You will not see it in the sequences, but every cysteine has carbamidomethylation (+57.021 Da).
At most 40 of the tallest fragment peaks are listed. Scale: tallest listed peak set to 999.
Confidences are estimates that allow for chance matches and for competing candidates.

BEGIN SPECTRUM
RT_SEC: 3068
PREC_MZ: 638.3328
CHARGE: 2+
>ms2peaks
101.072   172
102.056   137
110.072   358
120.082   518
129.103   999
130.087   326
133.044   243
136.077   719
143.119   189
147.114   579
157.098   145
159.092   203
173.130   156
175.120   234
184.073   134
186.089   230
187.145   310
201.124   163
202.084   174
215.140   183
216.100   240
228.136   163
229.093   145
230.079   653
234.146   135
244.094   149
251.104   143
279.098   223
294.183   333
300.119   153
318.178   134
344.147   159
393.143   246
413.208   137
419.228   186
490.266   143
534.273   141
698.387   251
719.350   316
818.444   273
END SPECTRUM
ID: QDTITNLATGNK
Match confidence: 0.99
Other contenders: none
Modifications: none | Elemental formula: C52H90N16O21 | Calculated mass: 1274.6466 Da | Protein: DNA-directed DNA polymerase (POL5, A0A1D8PQ25) | Protein positions: 853-864 | Taxon: Candida albicans | Measured neutral mass: 1274.651 Da | Residues the ladder does not order: Q1-D2, T3-I4, T5-L7, G10-N11
Peak assignments: 101.072 -> a1; 129.103 -> y1-H2O; 130.087 -> y1-NH3; 147.114 -> y1; 216.100 -> a2; 244.094 -> b2; 318.178 -> y3; 419.228 -> y4; 490.266 -> y5; 818.444 -> y8

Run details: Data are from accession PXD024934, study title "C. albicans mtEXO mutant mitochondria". Sample organism: Candida albicans. Isolated mitochondria; filter-aided sample preparation with trypsin digestion on 30 kDa spin filters; LC-MS/MS on an LTQ Orbitrap Elite. Sample details: material: isolated mitochondria; extract: FASP trypsin digest. The digesting enzyme was trypsin. Mass spectrometer LTQ Orbitrap Elite, fragmentation HCD.